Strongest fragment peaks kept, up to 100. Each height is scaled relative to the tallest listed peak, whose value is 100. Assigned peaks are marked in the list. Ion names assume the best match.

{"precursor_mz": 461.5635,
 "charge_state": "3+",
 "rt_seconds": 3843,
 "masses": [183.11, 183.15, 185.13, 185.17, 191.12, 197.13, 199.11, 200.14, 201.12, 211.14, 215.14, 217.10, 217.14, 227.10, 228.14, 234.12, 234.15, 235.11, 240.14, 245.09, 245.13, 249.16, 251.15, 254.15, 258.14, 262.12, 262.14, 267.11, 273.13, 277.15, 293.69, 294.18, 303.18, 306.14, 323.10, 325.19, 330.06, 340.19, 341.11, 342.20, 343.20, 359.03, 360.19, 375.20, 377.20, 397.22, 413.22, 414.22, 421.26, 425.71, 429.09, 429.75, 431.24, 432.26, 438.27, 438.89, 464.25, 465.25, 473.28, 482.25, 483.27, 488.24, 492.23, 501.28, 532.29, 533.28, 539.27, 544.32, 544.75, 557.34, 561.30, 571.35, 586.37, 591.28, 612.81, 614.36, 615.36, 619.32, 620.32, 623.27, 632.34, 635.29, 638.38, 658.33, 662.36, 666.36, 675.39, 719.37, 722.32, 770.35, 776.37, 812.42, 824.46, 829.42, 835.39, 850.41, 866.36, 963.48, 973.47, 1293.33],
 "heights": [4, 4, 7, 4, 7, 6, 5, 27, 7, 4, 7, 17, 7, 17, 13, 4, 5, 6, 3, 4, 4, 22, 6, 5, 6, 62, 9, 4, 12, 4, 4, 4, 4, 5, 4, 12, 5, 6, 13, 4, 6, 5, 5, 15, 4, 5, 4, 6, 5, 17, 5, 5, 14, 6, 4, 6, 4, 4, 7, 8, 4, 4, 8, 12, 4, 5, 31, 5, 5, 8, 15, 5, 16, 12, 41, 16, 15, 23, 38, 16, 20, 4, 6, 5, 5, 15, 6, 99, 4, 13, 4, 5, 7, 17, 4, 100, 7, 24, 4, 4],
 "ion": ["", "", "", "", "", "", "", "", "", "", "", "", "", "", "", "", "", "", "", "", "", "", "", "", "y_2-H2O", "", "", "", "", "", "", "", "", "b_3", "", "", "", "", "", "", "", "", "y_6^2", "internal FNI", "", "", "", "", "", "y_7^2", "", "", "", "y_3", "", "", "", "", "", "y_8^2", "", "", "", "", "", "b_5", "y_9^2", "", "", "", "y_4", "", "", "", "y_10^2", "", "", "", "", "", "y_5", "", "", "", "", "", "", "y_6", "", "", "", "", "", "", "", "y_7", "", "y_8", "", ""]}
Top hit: SAFNIMSAEREK
Chance of being right: 0.99
Calculated mass: 1381.6660 Da
Precursor error: +1.9 ppm
Share of listed intensity explained: 35%
Bond coverage: 8 of 11
Protein match: Oxysterol-binding protein-related protein 3 (OSBPL3, Q9H4L5)
Location: 349-360
Organism: Homo sapiens
Order not shown by the fragments: S1-A2, R10-K12

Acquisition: Material from Homo sapiens was analysed. The sample: run type: fraction series; material: cell lysate tryptic digest; method: 2D SCX-RP UHPLC-MS/MS, long gradients; fraction: SCX 50 mM salt step. The sample was digested using trypsin. Fragment ions were generated by HCD.